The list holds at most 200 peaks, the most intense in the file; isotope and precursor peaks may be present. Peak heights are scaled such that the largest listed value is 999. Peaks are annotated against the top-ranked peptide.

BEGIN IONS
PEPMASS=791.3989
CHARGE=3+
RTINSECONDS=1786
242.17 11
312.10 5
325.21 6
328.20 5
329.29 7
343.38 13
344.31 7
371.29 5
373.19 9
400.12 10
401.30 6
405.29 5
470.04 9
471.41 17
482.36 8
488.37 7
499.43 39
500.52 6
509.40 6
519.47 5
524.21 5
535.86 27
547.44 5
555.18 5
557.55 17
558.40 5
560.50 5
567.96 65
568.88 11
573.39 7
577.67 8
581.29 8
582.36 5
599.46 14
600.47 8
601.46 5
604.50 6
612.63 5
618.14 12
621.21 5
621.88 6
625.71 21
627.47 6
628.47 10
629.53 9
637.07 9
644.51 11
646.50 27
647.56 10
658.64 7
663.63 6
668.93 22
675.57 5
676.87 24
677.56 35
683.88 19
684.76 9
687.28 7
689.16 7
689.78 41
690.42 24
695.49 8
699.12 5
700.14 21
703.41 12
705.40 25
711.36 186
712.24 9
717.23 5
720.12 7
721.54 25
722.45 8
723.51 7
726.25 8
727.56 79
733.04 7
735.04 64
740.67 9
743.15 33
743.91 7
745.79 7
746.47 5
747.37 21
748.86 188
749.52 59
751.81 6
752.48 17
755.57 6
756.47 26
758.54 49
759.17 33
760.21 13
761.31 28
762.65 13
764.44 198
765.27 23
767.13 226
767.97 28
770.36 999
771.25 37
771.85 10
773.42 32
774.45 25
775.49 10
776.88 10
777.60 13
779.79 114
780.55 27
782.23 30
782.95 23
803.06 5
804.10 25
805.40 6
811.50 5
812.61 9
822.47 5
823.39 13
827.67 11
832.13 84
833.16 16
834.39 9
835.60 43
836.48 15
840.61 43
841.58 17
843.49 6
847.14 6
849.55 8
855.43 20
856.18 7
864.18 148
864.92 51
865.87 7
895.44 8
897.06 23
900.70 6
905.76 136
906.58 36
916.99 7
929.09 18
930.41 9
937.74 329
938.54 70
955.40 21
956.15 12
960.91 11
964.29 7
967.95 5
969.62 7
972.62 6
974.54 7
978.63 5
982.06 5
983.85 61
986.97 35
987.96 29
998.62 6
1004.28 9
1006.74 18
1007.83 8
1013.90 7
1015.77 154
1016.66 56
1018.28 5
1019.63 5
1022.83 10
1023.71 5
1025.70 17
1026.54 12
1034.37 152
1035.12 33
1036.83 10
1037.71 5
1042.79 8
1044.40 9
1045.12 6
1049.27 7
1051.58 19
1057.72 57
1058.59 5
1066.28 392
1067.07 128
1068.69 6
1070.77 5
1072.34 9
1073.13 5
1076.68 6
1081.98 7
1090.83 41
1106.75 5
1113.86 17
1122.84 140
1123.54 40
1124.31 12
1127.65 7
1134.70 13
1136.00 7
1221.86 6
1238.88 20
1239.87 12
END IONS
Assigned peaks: 668.93 [y12²⁺], 767.13 [y14²⁺ +PV], 835.60 [y15²⁺ +H], 864.18 [y16²⁺ +G], 937.74 [y17²⁺ +F], 1015.77 [y19²⁺ +GV], 1066.28 [y20²⁺ +T], 711.36 [y20³⁺], 1122.84 [y21²⁺ +L], 748.86 [y21³⁺], 499.43 [b5], 646.50 [b6 +F], 840.61 [b8 +GH], 1123.54 [b11 +PVS], 500.52 [b5 isotope], 647.56 [b6 isotope], 841.58 [b8 isotope]
Rank 1: KLTGVFGHPVSDRENSM[Oxidation]TAGPR 0.99
Measured neutral mass: 2371.175 Da
Stretches of unproven order: G4-V5, P9-V10, D12-R22

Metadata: Material from Staphylococcus aureus subsp. aureus str. Newman was analysed. Proteins were digested with trypsin. Peptide fragmentation: CID. The fragment scans are low resolution (about ±0.5 m/z).